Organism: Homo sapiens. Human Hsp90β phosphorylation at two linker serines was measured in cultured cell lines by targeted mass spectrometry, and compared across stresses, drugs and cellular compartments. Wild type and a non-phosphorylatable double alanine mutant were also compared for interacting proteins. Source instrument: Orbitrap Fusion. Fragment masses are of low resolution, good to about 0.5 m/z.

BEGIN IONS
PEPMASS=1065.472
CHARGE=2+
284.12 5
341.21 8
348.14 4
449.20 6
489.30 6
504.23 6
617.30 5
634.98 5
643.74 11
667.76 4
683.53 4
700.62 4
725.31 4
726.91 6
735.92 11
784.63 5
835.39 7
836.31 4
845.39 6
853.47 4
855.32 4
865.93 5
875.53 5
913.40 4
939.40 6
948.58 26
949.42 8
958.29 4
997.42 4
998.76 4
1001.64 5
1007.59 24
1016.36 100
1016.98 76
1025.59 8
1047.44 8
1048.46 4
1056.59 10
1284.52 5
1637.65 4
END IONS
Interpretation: GLLYDS[Phospho]DEEDEER[Label:13C(6)15N(4)]PAR[Label:13C(6)15N(4)]K[Label:13C(6)15N(2)] (confidence 0.99)
Mods: phosphorylation on S6, a heavy SILAC label on R13, a heavy SILAC label on R16 and a heavy SILAC label on K17
Formula: C66[13C]18H133N14[15N]10O37P
Theoretical neutral mass: 2128.9308 Da
Matched intensity: 38%
Bond coverage: 4 of 16
Protein: DNA replication licensing factor MCM2 (MCM2, P49736)
Residues the ladder does not order: G1-L3, Y4-D7, E8-D10, E11-R13, P14-K17
Fragment annotation:
* 1016.36 = parent-H3PO4++
* 735.92 = y(12)-H3PO4++
* 643.74 = y(10)++
* 1056.59 = parent-H2O++
* 939.40 = b(16)-H3PO4++
* 489.30 = y(4)
* 284.12 = b(3)
* 634.98 = y(10)-H2O++
* 875.53 = b(8)-H3PO4
* 913.40 = y(7)